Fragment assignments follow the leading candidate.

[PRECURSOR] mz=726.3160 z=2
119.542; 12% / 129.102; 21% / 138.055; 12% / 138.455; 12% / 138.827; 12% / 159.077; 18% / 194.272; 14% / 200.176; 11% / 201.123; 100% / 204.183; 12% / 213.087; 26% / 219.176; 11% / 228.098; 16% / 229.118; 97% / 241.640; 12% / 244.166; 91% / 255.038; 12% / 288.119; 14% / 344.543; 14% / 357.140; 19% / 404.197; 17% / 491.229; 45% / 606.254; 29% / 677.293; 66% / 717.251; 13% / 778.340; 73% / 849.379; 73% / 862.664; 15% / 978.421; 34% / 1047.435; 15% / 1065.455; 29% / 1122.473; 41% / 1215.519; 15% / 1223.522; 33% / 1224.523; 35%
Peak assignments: y2 244.166; y3 404.197; y4 491.229; y5 606.254; y6 677.293; y7 778.340; y8 849.379; y9 978.421; y10 1065.455; y11 1122.473; y12 1223.522; b2 229.118; y1-H2O 129.102; y10-H2O 1047.435; a2 201.123; int(TG) 159.077; int(ETG) 288.119; y12+i 1224.523
Matches:
#1 VETGSEATADSC[Carbamidomethyl]PK - 90%
Mods: carbamidomethylation on C12 | Elemental formula: C57H94N16O26S | Calculated mass: 1450.6246 Da | Mass error: -4.9 ppm | Cleavages seen: 11 of 13 | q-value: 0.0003 | Order not fixed by the main ion series: V1-E2, P13-K14

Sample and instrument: The peptides result from digestion with trypsin. The instrument in this experiment was Q Exactive.